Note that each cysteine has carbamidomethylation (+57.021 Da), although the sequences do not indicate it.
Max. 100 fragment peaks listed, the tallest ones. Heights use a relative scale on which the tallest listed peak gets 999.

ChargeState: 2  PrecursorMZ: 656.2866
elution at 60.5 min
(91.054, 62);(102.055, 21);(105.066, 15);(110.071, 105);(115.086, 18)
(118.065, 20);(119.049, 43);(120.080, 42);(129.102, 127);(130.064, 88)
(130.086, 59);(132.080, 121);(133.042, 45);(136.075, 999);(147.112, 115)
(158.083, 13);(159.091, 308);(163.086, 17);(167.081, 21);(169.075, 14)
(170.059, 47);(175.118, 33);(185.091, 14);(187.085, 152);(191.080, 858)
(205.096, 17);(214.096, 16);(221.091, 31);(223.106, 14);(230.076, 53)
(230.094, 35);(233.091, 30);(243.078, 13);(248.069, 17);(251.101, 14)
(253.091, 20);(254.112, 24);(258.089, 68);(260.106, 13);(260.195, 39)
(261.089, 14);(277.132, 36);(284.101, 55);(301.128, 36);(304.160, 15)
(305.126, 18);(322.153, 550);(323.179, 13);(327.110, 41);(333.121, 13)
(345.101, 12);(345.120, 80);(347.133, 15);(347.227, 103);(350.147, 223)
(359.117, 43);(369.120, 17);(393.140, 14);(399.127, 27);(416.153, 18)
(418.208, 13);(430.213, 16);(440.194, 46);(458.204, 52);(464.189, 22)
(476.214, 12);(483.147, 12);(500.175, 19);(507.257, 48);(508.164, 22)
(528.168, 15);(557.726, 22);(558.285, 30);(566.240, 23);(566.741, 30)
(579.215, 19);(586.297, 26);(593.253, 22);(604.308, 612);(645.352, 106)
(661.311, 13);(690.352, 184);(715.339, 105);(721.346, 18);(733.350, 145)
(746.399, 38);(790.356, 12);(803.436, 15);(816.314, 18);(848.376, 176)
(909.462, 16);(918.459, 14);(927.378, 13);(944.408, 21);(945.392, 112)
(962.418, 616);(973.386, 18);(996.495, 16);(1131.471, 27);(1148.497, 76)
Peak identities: 147.112 -> y1, 260.195 -> y2, 347.227 -> y3, 507.257 -> y4, 604.308 -> y5, 733.350 -> y6, 848.376 -> y7, 962.418 -> y8, 1148.497 -> y9, 350.147 -> b2, 464.189 -> b3, 579.215 -> b4, 129.102 -> y1-H2O, 130.086 -> y1-NH3, 586.297 -> y5-H2O, 715.339 -> y6-H2O, 944.408 -> y8-H2O, 945.392 -> y8-NH3, 1131.471 -> y9-NH3, 566.240 -> y9-NH3++, 322.153 -> a2, 230.076 -> internal ND, 230.094 -> internal PC-CO, 248.069 -> internal CS, 258.089 -> internal PC, 301.128 -> internal WN, 327.110 -> internal PCS-H2O, 345.120 -> internal PCS, 359.117 -> internal NDE, 416.153 -> internal WND, 458.204 -> internal PCSL, 102.055 -> imm(E), 133.042 -> imm(C(cam)), 136.075 -> imm(Y), 159.091 -> imm(W), 566.741 -> y9-NH3++ 13C
Candidates, best first:
1) YWNDEPCSLK [near certain]
Modifications: only the fixed ones | Formula: C58H82N14O19S | Calculated mass: 1310.5601 Da | Precursor mass error: -1.1 ppm | Backbone bonds with an ion: 9 of 9

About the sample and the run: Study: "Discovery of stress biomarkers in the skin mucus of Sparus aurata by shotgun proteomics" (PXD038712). The specimen is from Sparus aurata. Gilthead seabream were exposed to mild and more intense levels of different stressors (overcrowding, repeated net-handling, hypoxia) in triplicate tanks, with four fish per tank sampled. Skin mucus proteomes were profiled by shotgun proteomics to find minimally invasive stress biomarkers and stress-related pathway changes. The sample: material: skin mucus; treatment: repeated net-handling. Protease used: trypsin. Recorded on Q Exactive.